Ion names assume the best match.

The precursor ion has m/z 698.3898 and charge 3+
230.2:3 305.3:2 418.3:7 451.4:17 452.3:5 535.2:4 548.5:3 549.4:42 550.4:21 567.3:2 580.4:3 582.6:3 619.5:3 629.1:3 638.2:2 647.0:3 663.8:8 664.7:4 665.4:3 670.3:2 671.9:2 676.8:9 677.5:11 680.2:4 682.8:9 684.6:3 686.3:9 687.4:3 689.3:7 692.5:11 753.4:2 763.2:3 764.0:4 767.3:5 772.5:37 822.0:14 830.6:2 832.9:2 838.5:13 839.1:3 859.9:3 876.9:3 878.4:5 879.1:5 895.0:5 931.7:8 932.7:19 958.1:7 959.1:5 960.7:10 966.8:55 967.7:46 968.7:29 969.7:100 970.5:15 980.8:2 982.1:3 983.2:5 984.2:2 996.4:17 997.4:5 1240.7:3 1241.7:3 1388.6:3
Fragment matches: {"418.3": "b1", "451.4": "y1", "452.3": "y1 M+1", "549.4": "y4(2+) or b2-H2O", "567.3": "b2", "638.2": "b3", "665.4": "y3", "692.5": "p-H2O(3+)", "767.3": "b4", "772.5": "b8(2+)", "822.0": "b9(2+)", "838.5": "y9(2+)", "996.4": "b6", "997.4": "b6 M+1"}
Sequence: [TMTpro]-IC[Methylthio]AENDK[TMTpro]DVK[TMTpro]
Match probability: 99%
Modified residues: a TMTpro tag on the N-terminus, methylthio (MMTS) blocking on C2, a TMTpro tag on K7 and a TMTpro tag on K10 | Molecular formula: C71[13C]21H156N16[15N]6O27S2 | Backbone bonds with an ion: 8 of 9 | Stretches of unproven order: N5-D6

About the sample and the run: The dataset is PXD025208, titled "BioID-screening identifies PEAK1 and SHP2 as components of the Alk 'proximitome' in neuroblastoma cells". The sample material stems from Homo sapiens. The sample: strain: neuroblastoma cell line expressing inducible ALK-BirA*; material: cells; extract: streptavidin pull-down of biotinylated proteins. Peptides were generated by digestion with trypsin. Instrument and fragmentation method: Orbitrap Fusion Lumos, CID. Low-resolution MS/MS; allow 0.5 m/z on fragment masses.